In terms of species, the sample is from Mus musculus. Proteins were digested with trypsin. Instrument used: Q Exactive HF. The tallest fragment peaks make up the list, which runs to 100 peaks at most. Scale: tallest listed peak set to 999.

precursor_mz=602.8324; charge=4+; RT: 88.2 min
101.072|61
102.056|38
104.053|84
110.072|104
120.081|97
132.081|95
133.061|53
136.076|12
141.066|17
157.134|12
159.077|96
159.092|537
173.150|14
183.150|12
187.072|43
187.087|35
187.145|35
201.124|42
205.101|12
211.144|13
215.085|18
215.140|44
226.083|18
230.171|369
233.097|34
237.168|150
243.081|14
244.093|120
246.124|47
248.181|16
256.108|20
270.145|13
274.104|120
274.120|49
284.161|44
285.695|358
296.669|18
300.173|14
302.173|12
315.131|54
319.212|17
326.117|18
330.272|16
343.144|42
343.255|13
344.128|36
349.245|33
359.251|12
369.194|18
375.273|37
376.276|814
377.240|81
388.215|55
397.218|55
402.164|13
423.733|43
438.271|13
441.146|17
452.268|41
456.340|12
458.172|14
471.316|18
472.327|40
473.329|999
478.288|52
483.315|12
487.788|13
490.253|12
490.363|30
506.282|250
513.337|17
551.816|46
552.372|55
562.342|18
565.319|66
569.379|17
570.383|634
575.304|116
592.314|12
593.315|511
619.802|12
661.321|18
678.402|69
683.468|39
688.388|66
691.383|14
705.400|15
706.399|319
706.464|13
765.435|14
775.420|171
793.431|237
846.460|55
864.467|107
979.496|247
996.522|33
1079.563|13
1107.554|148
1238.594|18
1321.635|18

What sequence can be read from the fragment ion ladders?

Precursor m/z = 602.8324, charge = 4+, neutral mass = 2407.300 Da.

y ions: C-terminus first, starting mass water plus a proton (19.018):
y1 376.276: +357.258 = K(+229.16)
y2 473.329: +97.053 = P
y3 570.383: +97.054 = P
y4 683.468: +113.085 = L/I
From the end of the y ladder to the whole peptide (MH+): 1724.84 = residues left unassigned

The b ladder begins at 1.007 (a proton) and is read from the N-terminus:
b1 377.240: +376.233 = F with the terminal +229.16
b2 506.282: +129.042 = E
b3 593.315: +87.033 = S
b4 706.399: +113.084 = L/I
b5 793.431: +87.032 = S
b6 864.467: +71.036 = A
b7 979.496: +115.029 = D
b8 1107.554: +128.058 = Q
b9 1238.594: +131.040 = M

From b 1238.594, y 683.468 and the neutral mass: 487.25 = residues left unassigned

That gives [TMT6plex]-FESLSADQM<487.25>LPPK[TMT6plex]; these steps do not settle the rest. Read L as L or I.

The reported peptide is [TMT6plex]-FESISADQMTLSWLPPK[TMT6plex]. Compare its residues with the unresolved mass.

487.25 Da is TLSW, whose residues add up to 487.243.
The peptide's calculated mass is 2407.286 Da.

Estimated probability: 0.99
Peak identities:
Q immonium: 101.072
E immonium: 102.056
M immonium: 104.053
F immonium: 120.081
int(SA-H2O): 141.066
int(SA): 159.077
W immonium: 159.092
int(LP-CO): 183.150
int(AD): 187.072
int(TL-CO): 187.145
int(SI): 201.124
int(MT-CO): 205.101
int(LP): 211.144
int(MT-H2O): 215.085
int(TL): 215.140
cleaved tag: 230.171
int(MT): 233.097
y2^2+: 237.168
int(DQ): 244.093
int(SW-CO): 246.124
int(SW-H2O): 256.108
int(SAD): 274.104
int(SW): 274.120
int(TLS-H2O): 284.161
y3^2+: 285.695
int(WL): 300.173
int(TLS): 302.173
int(ADQ): 315.131
a1: 349.245
y1-NH3: 359.251
y1: 376.276
b1: 377.240
int(SADQ): 402.164
y2: 473.329
a2: 478.288
b2: 506.282
y3-H2O: 552.372
a3: 565.319
y3: 570.383
b3-H2O: 575.304
b3: 593.315
a4: 678.402
y4: 683.468
b4-H2O: 688.388
b4: 706.399
a5: 765.435
b5-H2O: 775.420
b5: 793.431
b6-H2O: 846.460
b6: 864.467
b7: 979.496
a8: 1079.563
b8: 1107.554
b9: 1238.594
b10-H2O: 1321.635